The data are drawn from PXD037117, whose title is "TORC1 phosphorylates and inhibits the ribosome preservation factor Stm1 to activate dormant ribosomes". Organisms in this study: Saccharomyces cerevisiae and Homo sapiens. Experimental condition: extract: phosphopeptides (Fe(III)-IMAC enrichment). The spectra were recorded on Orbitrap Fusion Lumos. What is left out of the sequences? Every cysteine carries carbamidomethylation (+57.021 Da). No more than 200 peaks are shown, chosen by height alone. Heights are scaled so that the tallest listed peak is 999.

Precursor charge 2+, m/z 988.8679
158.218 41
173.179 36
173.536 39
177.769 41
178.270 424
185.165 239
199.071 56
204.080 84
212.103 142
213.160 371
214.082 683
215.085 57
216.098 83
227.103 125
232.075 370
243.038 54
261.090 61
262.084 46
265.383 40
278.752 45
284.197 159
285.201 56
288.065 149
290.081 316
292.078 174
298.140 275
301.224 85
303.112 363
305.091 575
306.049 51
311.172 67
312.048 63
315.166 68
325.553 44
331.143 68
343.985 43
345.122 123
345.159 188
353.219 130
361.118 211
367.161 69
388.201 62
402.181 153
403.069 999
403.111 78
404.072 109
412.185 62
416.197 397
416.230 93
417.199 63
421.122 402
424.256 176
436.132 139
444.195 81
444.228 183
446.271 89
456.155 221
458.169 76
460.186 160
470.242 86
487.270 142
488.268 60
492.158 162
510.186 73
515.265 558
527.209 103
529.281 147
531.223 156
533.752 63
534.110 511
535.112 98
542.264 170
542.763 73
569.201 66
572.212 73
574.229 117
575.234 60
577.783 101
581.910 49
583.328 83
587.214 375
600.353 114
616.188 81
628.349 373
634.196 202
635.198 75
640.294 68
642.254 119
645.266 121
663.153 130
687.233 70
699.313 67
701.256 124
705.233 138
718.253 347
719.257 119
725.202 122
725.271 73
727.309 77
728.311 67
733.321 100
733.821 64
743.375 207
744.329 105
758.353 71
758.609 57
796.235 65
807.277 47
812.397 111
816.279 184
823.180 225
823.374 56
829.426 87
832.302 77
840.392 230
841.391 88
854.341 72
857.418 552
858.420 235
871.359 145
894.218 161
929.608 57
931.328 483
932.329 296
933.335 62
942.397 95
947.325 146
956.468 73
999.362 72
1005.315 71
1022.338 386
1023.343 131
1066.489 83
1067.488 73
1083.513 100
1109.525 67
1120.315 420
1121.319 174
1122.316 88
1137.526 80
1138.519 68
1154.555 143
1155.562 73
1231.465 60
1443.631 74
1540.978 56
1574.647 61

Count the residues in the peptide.
Residue count: 17.

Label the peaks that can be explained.
243.038 y2 +S(+79.97)G, 403.069 y3 +C, 534.110 y4 +M, 663.153 y5 +E, 823.180 y6 +C, 894.218 y7 +A, 1120.315 y9 +PE, 213.160 b2 +VI, 284.197 b3 +A, 444.228 b4 +C, 515.265 b5 +A, 628.349 b6 +I, 743.375 b7 +D, 857.418 b8 +N, 1083.513 b10 +PE, 1154.555 b11 +A, 1443.631 b13 +CE, 305.091 y3-H3PO4, 436.132 y4-H3PO4, 725.202 y6-H3PO4, 796.235 y7-H3PO4, 1022.338 y9-H3PO4, 840.392 b8-NH3, 1066.489 b10-NH3, 1137.526 b11-NH3, 185.165 a2, 416.230 a4, 487.270 a5, 600.353 a6, 829.426 a8, 298.140 int PEA, 303.112 int ACA, 345.159 int IAC, 361.118 int EAC, 403.111 int CEM-H2O, 412.185 int NPEA, 416.197 int IACA, 421.122 int CEM, 458.169 int PEAC, 460.186 int CAID, 492.158 int ACEM, 587.214 int PEACE, 718.253 int PEACEM, 285.201 b3 isotope, 404.072 y3 isotope, 417.199 int IACA isotope, 488.268 a5 isotope, 535.112 y4 isotope, 719.257 int PEACEM isotope, 841.391 b8-NH3 isotope, 858.420 b8 isotope, 1023.343 y9-H3PO4 isotope, 1067.488 b10-NH3 isotope, 1121.319 y9 isotope, 1122.316 y9 2nd isotope, 1138.519 b11-NH3 isotope, 1155.562 b11 isotope

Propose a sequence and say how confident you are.
VIACAIDNPEACEMCS(+79.97)G
Probability correct: 99%

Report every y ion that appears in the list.
y2, y3, y4, y5, y6, y7 and y9.

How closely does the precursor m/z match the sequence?
The m/z should be 988.8665 in theory, so the error is +1.4 ppm.